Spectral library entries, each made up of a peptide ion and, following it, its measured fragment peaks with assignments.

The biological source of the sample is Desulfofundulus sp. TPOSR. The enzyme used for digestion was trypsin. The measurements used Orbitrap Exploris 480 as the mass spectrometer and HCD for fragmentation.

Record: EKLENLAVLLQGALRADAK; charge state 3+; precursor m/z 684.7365
101.071 10 imm. Q
120.082 13
129.103 100 y1-18
130.087 7 y1-17
136.076 6
147.113 20 y1
157.134 10
185.166 7
200.141 8 y2-18
218.151 55 y2
222.124 7
240.135 43 b2-18
242.150 5 int. LQ
243.137 6 int. LE
258.148 11 b2
288.203 6
299.172 8 int. NLA
340.188 7
353.219 8 b3-18
357.179 13 int. LEN
369.187 8
371.232 21 b3
456.755 6 y9-17^2
465.264 11 y9^2
480.274 6
487.300 9
500.274 6 b4
521.805 9 y10^2
522.305 11 y10^2 13C
527.284 7
541.301 6
578.347 8 y11^2
578.849 8 y11^2 13C
602.327 7
627.876 7 y12^2
628.386 6
641.719 11 y18^3
663.397 27 y13^2
673.393 10 y6
676.320 14
676.888 8
678.738 44 parent-18^3
679.064 52 parent-17^3
680.356 9
680.618 6
709.385 7 b6-18
712.367 8
717.357 13
719.940 12 y14^2
727.410 9 b6
744.440 9 y7
747.862 7
761.397 8
763.413 8
776.964 15 y15^2
777.471 22 y15^2 13C
780.439 8 b7-18
783.406 6
784.433 12 y8-17
789.398 18
798.445 11 b7
801.464 53 y8
825.464 9
833.418 6
841.489 33 y16^2
845.459 14
846.451 10
847.442 5
864.463 9
879.500 11 b8-18
880.515 8
885.554 8
889.500 7
897.516 21 b8
898.032 37 y17^2
898.528 54 y17^2 13C
909.018 7 b17-18^2
909.507 13 b17-17^2
909.990 21
911.515 11 y9-18
912.490 11 y9-17
914.512 6
918.024 15 b17^2
918.527 21 b17^2 13C
929.516 44 y9
938.542 9
953.584 31
958.536 7
959.548 8
974.010 9
979.525 6
1010.594 17 b9
1037.620 7
1042.611 27 y10
1108.655 10
1155.693 13 y11
1156.678 14
1254.761 8 y12
1255.759 9 y12 13C
1325.776 6 y13
Probability: 0.99

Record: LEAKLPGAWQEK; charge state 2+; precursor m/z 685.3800
101.072 3 imm. Q
110.072 2
120.082 3
129.103 44 y1-18
129.114 2
130.088 2 y1-17
136.076 5
143.120 2
147.114 4 y1
159.093 2 imm. W
171.115 2
171.150 7
175.120 5
199.146 3
200.140 32 int. AK
207.115 4
215.140 11 a2
217.083 2
228.137 2
243.135 21 b2
244.094 1
258.148 3 y2-18
270.185 2
276.160 4 y2
278.114 2
295.217 3
302.065 2
313.225 6 int. AKL
314.174 8 b3
329.186 2 int. EAK
359.091 2
364.137 4
386.206 2 y3-18
387.195 4 y3-17
404.218 4 y3
412.201 2 int. PGAW
421.252 2
424.259 3 b4-18
442.267 12 b4
474.255 2
475.263 3 b9-17^2
503.254 2
523.239 2
527.359 5 a5
528.804 3 y9^2
529.303 4 y9^2 13C
537.342 11 b5-18
540.263 4 int. PGAWQ
555.352 29 b5
564.314 5 y10^2
564.821 6 y10^2 13C
567.244 2
590.302 4 y4
628.847 2 y11^2
631.330 3
632.334 4
640.873 4
654.377 31
661.335 3 y5
662.351 6
668.361 2
669.302 6 int. PGAWQE
670.314 2
676.354 2
676.852 6 parent-17^2
677.363 3
680.334 2
687.314 3
713.398 14
718.366 4 y6
730.379 1
761.425 5
780.474 2 b8
782.385 2
794.379 5
795.404 2
797.408 3 y7-18
798.398 4 y7-17
815.408 100 y7
816.601 2
871.449 6
892.465 3
910.495 2 y8-18
911.475 2 y8-17
928.495 27 y8
928.714 2
957.450 4
966.553 2 b9
1010.467 2
1021.506 2
1022.508 3
1056.581 5 y9
1057.608 4
1068.606 2
1101.560 2
1109.505 6
1127.627 8 y10
1129.623 2
1135.558 2
1173.505 7
Probability: 0.99

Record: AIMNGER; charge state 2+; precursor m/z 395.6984
104.054 13 imm. M
110.072 5
129.103 12
157.134 53 a2
175.120 15 y1
185.130 15 b2
187.074 4 int. GE
209.091 5
217.138 4
260.141 4
322.190 5
361.185 5 y3
361.892 4
386.233 11
386.724 7
450.285 9
452.301 4
475.228 24 y4
534.309 5
563.369 6
606.269 100 y5
639.000 4
661.017 4
Probability: 0.95

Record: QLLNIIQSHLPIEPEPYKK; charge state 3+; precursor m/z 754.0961
99.998 4
101.072 4 a1
110.072 8 imm. H
120.081 10
129.103 29 y1-18
130.087 5 y1-17
136.076 10 imm. Y
147.114 9 y1
185.166 11
197.130 8
200.141 7
213.162 9
214.156 16 a2
223.109 94
228.136 11
233.166 5
235.147 4
242.151 8 b2
242.184 4
251.104 99
261.161 5
275.208 14 y2
327.206 5
341.220 4
350.173 68
388.292 4
389.221 3
440.288 4
452.252 7 b4-17
463.259 11
466.241 6
501.298 6
515.301 10 b9-18^2
523.288 4
535.328 10 y4
550.806 5 y9^2
565.332 7 b5-17
571.840 4 b10-18^2
579.328 7
586.394 27
638.329 8
638.820 4
681.345 4
685.464 9
693.371 3
700.393 4
711.378 39
745.881 4
748.090 10 parent-18^3
761.424 17 y6
766.900 4
767.392 5
775.415 4
775.897 11
783.426 5 y13^2
806.459 6
817.418 5
826.426 45
835.918 5
839.968 11 y14^2
840.466 13 y14^2 13C
847.921 3
860.917 3
869.939 4
890.474 4 y7
890.947 8
891.451 13
893.526 4 b8-17
897.013 5
899.960 100
904.473 5
917.980 3
919.529 5
939.477 4
947.499 9
948.484 5
953.535 6 y16^2
954.039 10 y16^2 13C
954.528 6
956.501 77
967.542 7
988.535 5
997.040 3
998.005 4
1001.568 5 y17-17^2
1006.039 28
1007.029 11
1010.064 14 y17^2
1016.544 3
1017.080 7
1034.503 4
1045.578 9
1067.559 4
1100.601 40 y9
1103.511 4
1189.596 4
1275.645 7
1326.620 5
1327.589 4
1421.756 10
Probability: 0.99

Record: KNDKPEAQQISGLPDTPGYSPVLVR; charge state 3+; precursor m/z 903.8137
100.497 6
100.505 7
101.071 5 imm. Q
109.733 4
129.102 14
175.120 8 y1
185.092 5 int. SP
200.103 4 int. AQ
213.088 16 int. PD
214.155 4
314.136 29 int. PDT
358.173 9 b3
464.744 4
486.272 12 b4
494.288 22 y9^2
511.750 6 b9-17^2
520.264 6 b9^2
520.766 6 b9^2 13C
535.805 8 y10-18^2
536.304 10 y10-17^2
544.808 6 y10^2
545.311 8
554.278 5
562.807 6
563.310 6
568.293 4 b10-17^2
576.804 9 b10^2
583.396 12 y5
592.294 6
604.338 9
605.820 4
611.326 8 b11-18^2
611.818 4 b11-17^2
620.324 5 b11^2
626.331 4
631.317 5
639.824 6 b12-18^2
640.323 15 b12-17^2
641.841 10 y12-18^2
648.833 26 b12^2
650.849 23 y12^2
651.352 28 y12^2 13C
670.428 16 y6
671.410 8
682.866 6
683.356 4
691.378 20
691.879 23
696.364 5 b13-18^2
696.866 11 b13-17^2
705.374 17 b13^2
705.875 27 b13^2 13C
707.893 5
712.364 5 b6
724.382 4
775.930 5
783.391 4 b7
784.434 6
811.409 5 b15^2
811.924 5
833.487 7 y7
840.446 5
861.933 6 b16^2
862.435 8 b16^2 13C
886.439 12
887.427 19
890.512 12 y8
894.940 4
895.449 14
895.927 14
896.441 7
898.138 6 parent-17^3
905.442 18
911.457 6 b8
912.455 6 b8 13C
925.467 4
987.564 86 y9
1039.515 6 b9
1040.529 7
1088.614 22 y10
1089.616 23 y10 13C
1152.603 4 b10
1153.600 6 b10 13C
1203.641 10 y11
1204.645 13 y11 13C
1282.684 6 y12-18
1296.652 5 b12
1297.667 7
1300.694 87 y12
1301.101 4
1301.698 100 y12 13C
1392.726 4 b13-17
1409.748 26 b13
1410.747 38 b13 13C
1411.719 13
1470.791 5 y14
1471.807 10
1557.820 9 y15
1558.853 12
1723.886 4
Probability: 0.99

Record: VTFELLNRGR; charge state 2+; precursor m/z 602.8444
102.056 4 imm. E
110.072 7
112.088 4 imm. R-17
120.081 18 imm. F
124.087 8
129.103 7
136.077 4
143.118 3
145.098 5
158.093 3 y1-17
169.135 2
173.093 2
173.129 8 a2
175.120 20 y1
186.125 4
199.072 5
201.124 8 b2
217.083 3
224.104 4
232.142 3 y2
233.166 4
249.126 4
252.099 2
257.161 3
258.108 2
269.162 2
270.110 12
274.188 15
277.121 4
299.135 3
327.130 11
330.182 7 b3-18
345.141 12
355.198 3
364.732 12 y6^2
374.231 11
403.232 6
412.223 6
413.215 3
430.232 9
440.216 3
458.224 4
477.236 5 b4
482.278 3
483.775 2
485.260 7 y4-17
494.794 2
502.280 3 y4
502.788 9 y8^2
524.255 3
550.297 5
553.311 9 y9^2
558.311 4
570.287 3
580.833 7
581.333 7
586.294 5
593.840 13 parent-18^2
594.336 16 parent-17^2
595.330 3
598.346 9 y5-17
615.372 4 y5
619.822 3
620.323 3
650.400 4
656.374 27
699.375 3
709.393 3
711.426 10 y6-17
712.856 5
713.879 4
728.452 3 y6
730.434 3
741.410 3
747.088 4
747.454 100
748.282 2
761.390 6
770.429 3
797.912 3
798.420 3
839.380 10
840.467 10 y7-17
855.422 3
857.490 3 y7
860.534 2
875.458 2
917.559 8
938.444 4
945.517 7
986.480 5
987.541 10 y8-17
988.574 10
989.596 5
1004.499 8
1005.573 3
1031.582 3
1048.588 6
1088.592 6 y9-17
1089.581 4
Probability: 0.99